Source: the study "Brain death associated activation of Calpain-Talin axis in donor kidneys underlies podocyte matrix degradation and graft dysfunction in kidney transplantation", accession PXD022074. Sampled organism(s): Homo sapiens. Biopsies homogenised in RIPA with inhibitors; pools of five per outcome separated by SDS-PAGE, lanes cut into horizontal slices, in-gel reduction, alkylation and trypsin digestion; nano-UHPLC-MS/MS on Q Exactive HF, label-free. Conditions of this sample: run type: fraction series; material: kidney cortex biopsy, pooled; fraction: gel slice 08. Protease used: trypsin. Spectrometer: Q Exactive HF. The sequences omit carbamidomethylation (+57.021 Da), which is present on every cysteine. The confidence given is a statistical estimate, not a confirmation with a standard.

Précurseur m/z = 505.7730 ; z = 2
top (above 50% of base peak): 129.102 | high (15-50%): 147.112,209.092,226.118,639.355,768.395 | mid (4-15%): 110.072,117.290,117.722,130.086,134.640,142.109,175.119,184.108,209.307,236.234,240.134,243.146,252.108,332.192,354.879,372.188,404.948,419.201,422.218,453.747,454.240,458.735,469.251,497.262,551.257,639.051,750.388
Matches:
1. NKEGLHNAK - 0.99
Calculated mass: 1009.5305 Da | Bonds covered: 5 of 8 | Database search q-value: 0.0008 | Protein match: Hexokinase-1 (HK1, P19367) | Location: 345-353 | Organism: Homo sapiens | Neutral mass: 1009.531 Da
Ions assigned:
| m/z | ion |
|---|---|
| 147.112 | y1+ |
| 332.192 | y3+ |
| 469.251 | y4+ |
| 639.355 | y6+ |
| 768.395 | y7+ |
| 243.146 | b2+ |
| 372.188 | b3+ |
| 129.102 | y1-H2O+ |
| 130.086 | y1-NH3+ |
| 750.388 | y7-H2O+ |
| 226.118 | b2-NH3+ |
| 497.262 | precursor-NH3++ |
| 110.072 | imm H |